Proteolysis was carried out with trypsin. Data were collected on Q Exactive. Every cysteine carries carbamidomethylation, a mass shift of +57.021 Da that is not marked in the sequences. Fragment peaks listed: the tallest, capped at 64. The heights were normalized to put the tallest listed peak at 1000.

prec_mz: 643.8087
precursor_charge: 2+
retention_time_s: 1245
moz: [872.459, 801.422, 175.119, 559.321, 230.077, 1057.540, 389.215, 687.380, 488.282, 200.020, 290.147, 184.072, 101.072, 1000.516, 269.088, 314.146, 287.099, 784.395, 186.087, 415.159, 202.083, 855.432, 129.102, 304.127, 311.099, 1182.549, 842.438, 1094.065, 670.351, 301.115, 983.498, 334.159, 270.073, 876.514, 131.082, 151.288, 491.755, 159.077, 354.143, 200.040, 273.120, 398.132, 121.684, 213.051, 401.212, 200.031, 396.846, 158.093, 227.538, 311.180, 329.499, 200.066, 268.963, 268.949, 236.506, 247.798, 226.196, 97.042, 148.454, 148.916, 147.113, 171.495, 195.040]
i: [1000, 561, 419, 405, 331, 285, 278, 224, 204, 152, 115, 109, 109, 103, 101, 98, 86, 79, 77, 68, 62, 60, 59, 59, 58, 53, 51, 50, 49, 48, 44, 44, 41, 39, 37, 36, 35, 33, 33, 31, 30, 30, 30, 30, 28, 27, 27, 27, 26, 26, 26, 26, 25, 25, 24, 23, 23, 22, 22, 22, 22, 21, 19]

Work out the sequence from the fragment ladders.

Charge 2+ and m/z 643.8087 put the neutral mass of the precursor at 1285.603 Da.

y series (read from the C-terminus; start 19.018, water plus a proton):
y1 175.119: +156.101 = R
y2 290.147: +115.028 = D
y3 389.215: +99.068 = V
y4 488.282: +99.067 = V
y5 559.321: +71.039 = A
y6 687.380: +128.059 = Q
y7 801.422: +114.042 = N
y8 872.459: +71.037 = A
y9 1000.516: +128.057 = Q
y10 1057.540: +57.024 = G
Subtracting the last y ion from MH+: 229.07 = a gap that could be D + N

b ions in order from the N-terminus, measured from a proton (1.007):
b2 230.077: +229.070 = a gap that could be D + N
b3 287.099: +57.022 = G
b4 415.159: +128.060 = Q

Sequence with mass gaps: {229.070}GQANQAVVDR.

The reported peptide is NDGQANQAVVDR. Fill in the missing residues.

229.070: ND, 229.070 by calculation
Whole peptide: calculated 1285.601 Da, measured 1285.603.

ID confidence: 99%
Peaks accounted for:
101.072,immonium Q
158.093,y1-17
175.119,y1
186.087,internal-GQ
202.083,a2
213.051,b2-17
230.077,b2
269.088,b3-18
270.073,b3-17
273.120,y2-17
287.099,b3
290.147,y2
301.115,internal-DGQ
314.146,internal-QAN
389.215,y3
398.132,b4-17
401.212,y7(2+)
415.159,b4
488.282,y4
491.755,y9-18(2+)
559.321,y5
670.351,y6-17
687.380,y6
784.395,y7-17
801.422,y7
855.432,y8-17
872.459,y8
983.498,y9-17
1000.516,y9
1057.540,y10